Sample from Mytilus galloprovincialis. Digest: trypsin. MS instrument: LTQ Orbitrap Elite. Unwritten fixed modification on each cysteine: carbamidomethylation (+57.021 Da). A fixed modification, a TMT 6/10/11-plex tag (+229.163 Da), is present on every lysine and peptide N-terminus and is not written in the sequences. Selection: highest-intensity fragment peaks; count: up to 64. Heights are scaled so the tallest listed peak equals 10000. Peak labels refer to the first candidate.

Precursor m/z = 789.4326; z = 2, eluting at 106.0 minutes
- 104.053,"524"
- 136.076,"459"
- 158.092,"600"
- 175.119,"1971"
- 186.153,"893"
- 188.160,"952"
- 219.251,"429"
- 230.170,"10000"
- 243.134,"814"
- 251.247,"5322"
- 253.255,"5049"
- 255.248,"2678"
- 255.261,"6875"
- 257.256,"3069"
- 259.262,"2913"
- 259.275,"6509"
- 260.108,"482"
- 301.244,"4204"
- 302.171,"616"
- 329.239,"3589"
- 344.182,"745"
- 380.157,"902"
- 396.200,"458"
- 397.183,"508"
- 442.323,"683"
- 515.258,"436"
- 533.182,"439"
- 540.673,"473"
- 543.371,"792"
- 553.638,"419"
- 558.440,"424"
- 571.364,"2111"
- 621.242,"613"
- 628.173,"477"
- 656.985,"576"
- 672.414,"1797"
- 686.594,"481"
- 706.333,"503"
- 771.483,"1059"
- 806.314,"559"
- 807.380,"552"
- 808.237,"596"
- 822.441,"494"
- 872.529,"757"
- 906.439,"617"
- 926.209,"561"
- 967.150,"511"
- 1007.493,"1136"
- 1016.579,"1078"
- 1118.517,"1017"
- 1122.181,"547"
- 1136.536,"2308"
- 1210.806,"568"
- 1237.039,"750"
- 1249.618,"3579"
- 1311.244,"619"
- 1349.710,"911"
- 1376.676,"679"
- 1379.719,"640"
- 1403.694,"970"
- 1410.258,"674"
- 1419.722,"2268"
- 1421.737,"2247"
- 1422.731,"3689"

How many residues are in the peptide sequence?
Number of residues: 12.

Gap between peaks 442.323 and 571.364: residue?
The gap amounts to 129.041; the matching residue is glutamate (E) at residue mass 129.043.

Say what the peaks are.
- M immonium, 104.053
- y1-NH3, 158.092
- y1, 175.119
- intact tag, 230.170
- a1, 301.244
- internal TVT, 302.171
- b1, 329.239
- internal IET, 344.182
- b2, 442.323
- a3, 543.371
- b3, 571.364
- b4, 672.414
- y6, 706.333
- b5, 771.483
- y7, 807.380
- b6, 872.529
- y8, 906.439
- y9, 1007.493
- b8, 1016.579
- y10-H2O, 1118.517
- y10, 1136.536
- y11, 1249.618

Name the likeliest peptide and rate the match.
VIETVTSGMQQR
Estimated probability: 0.99

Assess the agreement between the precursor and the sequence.
Against the calculated m/z of 789.4296, the error is +3.8 ppm.

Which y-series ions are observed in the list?
y1, y6, y7, y8, y9, y10 and y11.

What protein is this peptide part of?
Coactosin-like protein (MGAL_10B065648, A0A8B6FSW2), residues 145 to 156.

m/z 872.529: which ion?
The peak at m/z 872.529 belongs to b6, i.e. the first 6 residues (VIETVT), charge 1+.